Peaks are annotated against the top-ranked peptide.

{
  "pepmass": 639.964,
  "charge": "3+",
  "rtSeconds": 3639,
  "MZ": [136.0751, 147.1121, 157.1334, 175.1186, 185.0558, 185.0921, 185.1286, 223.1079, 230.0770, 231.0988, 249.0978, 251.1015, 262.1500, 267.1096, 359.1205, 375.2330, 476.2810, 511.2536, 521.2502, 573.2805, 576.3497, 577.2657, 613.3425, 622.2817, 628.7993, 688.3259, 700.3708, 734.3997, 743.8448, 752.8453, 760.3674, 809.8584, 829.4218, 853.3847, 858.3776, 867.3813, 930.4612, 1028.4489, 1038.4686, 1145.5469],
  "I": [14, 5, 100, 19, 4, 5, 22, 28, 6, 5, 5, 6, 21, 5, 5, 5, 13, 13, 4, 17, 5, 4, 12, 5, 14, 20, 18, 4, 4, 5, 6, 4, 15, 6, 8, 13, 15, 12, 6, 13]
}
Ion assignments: 175.1186 -> y1 +R | 262.1500 -> y2 +S | 375.2330 -> y3 +I | 476.2810 -> y4 +T | 613.3425 -> y5 +H | 700.3708 -> y6 +S | 829.4218 -> y7 +E | 930.4612 -> y8 +T | 1145.5469 -> y10 +SQ | 573.2805 -> y10 2+ | 688.3259 -> y12 2+ +TE | 752.8453 -> y13 2+ +E | 809.8584 -> y14 2+ +N | 867.3813 -> y15 2+ +D | 185.1286 -> b2 +AI | 521.2502 -> y9-NH3 2+ | 628.7993 -> y11-H2O 2+ | 743.8448 -> y13-H2O 2+ | 858.3776 -> y15-H2O 2+ | 157.1334 -> a2 | 230.0770 -> int. DN | 231.0988 -> int. ET | 359.1205 -> int. DNE
Best candidate: AIDNETESQTESHTISR, 0.99
Mods: none
Formula: C76H124N24O34
Calculated mass: 1916.8712 Da
Bonds covered: 13 of 16
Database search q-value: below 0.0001

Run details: Source species: Trichoplax sp. H2. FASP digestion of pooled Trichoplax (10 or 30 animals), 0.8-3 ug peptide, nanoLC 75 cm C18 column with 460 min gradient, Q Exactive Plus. Recorded for this sample: material: whole animals. The sample was digested using trypsin. The peptide ions were fragmented by HCD.